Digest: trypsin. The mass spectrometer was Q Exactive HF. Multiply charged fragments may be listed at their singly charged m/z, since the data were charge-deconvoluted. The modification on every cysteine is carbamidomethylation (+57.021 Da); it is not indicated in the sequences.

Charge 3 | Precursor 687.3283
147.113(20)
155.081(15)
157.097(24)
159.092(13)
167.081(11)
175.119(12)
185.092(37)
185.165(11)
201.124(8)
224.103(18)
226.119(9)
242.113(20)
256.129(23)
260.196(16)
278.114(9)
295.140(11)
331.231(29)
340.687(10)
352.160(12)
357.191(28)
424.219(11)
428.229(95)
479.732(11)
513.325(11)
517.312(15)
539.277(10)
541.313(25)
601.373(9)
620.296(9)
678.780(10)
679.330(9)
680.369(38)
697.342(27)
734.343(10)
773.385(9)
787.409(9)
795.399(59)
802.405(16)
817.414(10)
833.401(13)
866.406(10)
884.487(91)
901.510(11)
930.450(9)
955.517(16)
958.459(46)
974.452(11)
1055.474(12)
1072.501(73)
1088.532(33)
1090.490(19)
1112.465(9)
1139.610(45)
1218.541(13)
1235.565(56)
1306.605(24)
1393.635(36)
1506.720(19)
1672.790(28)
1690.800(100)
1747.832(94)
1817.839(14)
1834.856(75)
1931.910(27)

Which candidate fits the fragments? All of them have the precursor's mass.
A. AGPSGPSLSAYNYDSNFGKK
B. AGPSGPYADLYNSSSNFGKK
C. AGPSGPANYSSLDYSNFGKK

Result: A, AGPSGPSLSAYNYDSNFGKK.

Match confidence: 99%
What each peak is: 1690.800 = y(15), 1747.832 = y(16), 1834.856 = y(17), 1072.501 = y(9), 795.399 = y(7), 1235.565 = y(10), 958.459 = y(8), 680.369 = y(6), 185.092 = internal-PS, 1393.635 = y(12), 1672.790 = y(15)-H2O, 1931.910 = y(18), 1306.605 = y(11), 157.097 = internal-PS-CO, 242.113 = internal-GPS, 147.113 = y(1), 1506.720 = y(13), 224.103 = internal-GPS-H2O, 155.081 = internal-GP, 1817.839 = y(17)-NH3, 1218.541 = y(10)-NH3, 1055.474 = y(9)-NH3, 352.160 = b(5)-H2O, 167.081 = internal-PS-H2O, 295.140 = b(4)-H2O, 479.732 = y(8)²⁺, 340.687 = y(6)²⁺, 278.114 = internal-YN, 226.119 = b(3), 201.124 = internal-SL